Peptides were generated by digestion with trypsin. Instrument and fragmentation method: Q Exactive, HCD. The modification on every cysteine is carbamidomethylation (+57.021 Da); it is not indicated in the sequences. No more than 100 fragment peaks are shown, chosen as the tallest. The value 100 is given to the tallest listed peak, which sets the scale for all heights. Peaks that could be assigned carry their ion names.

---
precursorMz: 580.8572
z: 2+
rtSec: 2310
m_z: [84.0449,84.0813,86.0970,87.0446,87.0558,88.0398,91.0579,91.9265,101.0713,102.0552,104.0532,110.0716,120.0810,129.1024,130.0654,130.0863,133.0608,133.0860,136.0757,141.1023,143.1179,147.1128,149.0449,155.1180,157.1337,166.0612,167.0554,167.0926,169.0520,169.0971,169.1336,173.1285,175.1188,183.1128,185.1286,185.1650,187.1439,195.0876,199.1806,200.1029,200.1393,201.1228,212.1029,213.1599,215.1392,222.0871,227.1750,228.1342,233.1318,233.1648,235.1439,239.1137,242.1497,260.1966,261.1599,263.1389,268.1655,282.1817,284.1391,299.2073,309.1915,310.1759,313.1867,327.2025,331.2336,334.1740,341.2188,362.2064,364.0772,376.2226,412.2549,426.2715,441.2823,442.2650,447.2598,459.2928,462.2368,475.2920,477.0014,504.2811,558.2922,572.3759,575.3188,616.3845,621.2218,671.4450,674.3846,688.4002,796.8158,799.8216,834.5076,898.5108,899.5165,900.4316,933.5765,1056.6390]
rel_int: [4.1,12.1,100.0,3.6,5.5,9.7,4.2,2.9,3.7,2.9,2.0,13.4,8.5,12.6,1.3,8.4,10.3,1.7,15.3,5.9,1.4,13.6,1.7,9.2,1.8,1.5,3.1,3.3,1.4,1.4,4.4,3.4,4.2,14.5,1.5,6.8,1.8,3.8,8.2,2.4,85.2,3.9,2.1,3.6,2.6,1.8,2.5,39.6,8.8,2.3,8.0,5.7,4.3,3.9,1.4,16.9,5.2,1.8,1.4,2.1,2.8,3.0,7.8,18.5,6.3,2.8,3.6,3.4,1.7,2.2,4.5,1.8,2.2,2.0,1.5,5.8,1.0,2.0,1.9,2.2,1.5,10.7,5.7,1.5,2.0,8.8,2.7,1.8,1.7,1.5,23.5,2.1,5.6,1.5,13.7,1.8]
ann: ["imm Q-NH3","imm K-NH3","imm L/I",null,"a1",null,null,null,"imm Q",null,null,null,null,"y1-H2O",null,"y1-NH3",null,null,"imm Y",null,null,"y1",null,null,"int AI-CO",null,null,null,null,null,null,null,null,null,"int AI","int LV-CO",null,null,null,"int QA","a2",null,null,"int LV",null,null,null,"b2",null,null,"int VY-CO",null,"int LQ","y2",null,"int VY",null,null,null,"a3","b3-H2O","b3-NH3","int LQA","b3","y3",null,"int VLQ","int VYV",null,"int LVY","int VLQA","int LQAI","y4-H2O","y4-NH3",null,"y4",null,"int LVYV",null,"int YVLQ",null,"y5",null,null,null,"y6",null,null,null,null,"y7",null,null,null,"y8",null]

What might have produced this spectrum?
NLVYVLQAIK (confidence 0.99)

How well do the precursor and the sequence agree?
Calculation gives m/z 580.8555, hence an error of +2.9 ppm.